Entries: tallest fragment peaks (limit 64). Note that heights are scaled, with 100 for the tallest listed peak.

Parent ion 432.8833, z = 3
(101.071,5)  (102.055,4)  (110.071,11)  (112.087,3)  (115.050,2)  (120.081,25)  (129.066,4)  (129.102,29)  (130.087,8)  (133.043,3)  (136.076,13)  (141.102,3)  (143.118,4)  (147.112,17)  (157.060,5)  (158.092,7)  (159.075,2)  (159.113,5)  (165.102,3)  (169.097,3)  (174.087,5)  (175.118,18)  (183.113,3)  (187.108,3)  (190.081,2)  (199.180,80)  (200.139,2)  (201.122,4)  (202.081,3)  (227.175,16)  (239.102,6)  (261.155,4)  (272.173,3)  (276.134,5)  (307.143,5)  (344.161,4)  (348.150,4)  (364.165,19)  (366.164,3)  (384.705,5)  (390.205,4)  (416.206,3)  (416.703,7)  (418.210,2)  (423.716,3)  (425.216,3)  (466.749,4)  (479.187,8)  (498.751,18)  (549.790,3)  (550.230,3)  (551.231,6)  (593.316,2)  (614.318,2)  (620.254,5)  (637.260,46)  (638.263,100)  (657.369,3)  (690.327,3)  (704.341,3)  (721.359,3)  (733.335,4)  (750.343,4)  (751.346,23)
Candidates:
#1 NSVFQQGM[Oxidation]KNK (confidence 99%)
Molecular formula: C54H89N17O18S; Error: -0.9 ppm; Explained intensity: 23%; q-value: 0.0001; Measured neutral mass: 1295.628 Da
Peaks accounted for:
immonium Q 101.071
immonium F 120.081
y1-H2O 129.102
y1-NH3 130.087
y1 147.112
a2 174.087
b2 202.081
y2 261.155
y7-NH3++ 416.703
y7++ 425.216
y8-CH4SO++ 466.749
y8++ 498.751
y5 593.316
y6-CH4SO 657.369
b6 704.341
y6 721.359

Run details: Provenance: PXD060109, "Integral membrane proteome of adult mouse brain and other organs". In terms of species, the sample is from Mus musculus. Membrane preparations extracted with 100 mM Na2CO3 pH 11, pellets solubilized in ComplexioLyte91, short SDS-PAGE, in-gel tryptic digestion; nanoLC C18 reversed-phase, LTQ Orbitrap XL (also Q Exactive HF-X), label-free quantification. Sample details: genotype: wild type; material: intestine; extract: integral membrane fraction (carbonate-extracted); time: adult. Enzyme used for proteolysis: trypsin.